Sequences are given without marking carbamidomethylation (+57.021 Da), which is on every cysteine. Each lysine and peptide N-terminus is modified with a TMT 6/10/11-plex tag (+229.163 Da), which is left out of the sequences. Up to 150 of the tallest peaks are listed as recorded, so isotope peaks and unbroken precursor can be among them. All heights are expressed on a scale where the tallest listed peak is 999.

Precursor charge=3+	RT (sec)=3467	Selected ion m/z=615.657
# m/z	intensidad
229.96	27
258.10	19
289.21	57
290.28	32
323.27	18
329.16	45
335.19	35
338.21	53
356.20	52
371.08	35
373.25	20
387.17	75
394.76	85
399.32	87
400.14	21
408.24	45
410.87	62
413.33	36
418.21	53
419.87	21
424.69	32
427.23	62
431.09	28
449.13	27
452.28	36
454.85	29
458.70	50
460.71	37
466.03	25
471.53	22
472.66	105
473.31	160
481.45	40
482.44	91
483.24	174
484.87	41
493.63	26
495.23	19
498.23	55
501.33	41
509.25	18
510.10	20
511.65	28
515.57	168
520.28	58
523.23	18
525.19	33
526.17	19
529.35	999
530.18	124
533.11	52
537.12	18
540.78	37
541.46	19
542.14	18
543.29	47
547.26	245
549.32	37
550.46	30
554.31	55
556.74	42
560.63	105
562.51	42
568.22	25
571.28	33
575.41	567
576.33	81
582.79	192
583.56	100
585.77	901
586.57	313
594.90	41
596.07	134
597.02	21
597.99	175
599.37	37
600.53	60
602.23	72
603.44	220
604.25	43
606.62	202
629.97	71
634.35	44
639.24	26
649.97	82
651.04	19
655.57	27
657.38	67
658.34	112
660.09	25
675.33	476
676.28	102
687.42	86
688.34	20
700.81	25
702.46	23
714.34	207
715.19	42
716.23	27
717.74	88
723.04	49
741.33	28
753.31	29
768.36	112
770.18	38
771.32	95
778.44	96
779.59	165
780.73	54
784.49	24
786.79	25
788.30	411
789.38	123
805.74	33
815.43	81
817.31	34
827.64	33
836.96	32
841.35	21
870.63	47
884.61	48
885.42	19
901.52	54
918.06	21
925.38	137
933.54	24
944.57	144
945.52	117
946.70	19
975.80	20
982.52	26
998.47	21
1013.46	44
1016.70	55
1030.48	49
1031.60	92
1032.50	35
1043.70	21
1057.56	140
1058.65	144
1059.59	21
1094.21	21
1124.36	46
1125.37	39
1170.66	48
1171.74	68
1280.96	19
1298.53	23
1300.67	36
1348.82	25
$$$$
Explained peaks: 289.21 y(2) | 418.21 y(3) | 547.26 y(4) | 675.33 y(5) | 788.30 y(6) | 394.76 y(6)^2 | 901.52 y(7) | 1030.48 y(8) | 687.42 b(4) | 815.43 b(5) | 944.57 b(6) | 472.66 b(6)^2 | 1057.56 b(7) | 529.35 b(7)^2 | 1170.66 b(8) | 585.77 b(8)^2 | 649.97 b(9)^2 | 714.34 b(10)^2 | 658.34 y(5)-NH3 | 676.28 y(5) M+1 | 688.34 b(4) M+1 | 789.38 y(6) M+1
Shortlist:
1) LQDTQELLQEENR 99%
Molecular formula: C74[13C]4H130N21[15N]O29
Backbone bonds with an ion: 8 of 12
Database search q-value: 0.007
Protein: Myosin-9 (MYH9, P35579)
Protein positions: 1310-1322
Organism: Homo sapiens
Neutral mass: 1843.949 Da
Cleavage: one end was not made by the enzyme
Residues the ladder does not order: L1-T4, N12-R13

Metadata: Organism(s): Homo sapiens. Conditions of this sample: material: washed platelets; clinical group: healthy; extract: phosphotyrosine immunoaffinity enriched peptides. Protein cleavage by trypsin. The peptide ions were fragmented by CID; the mass spectrometer was Orbitrap Fusion ETD. Expect fragment mass errors of up to 0.5 m/z.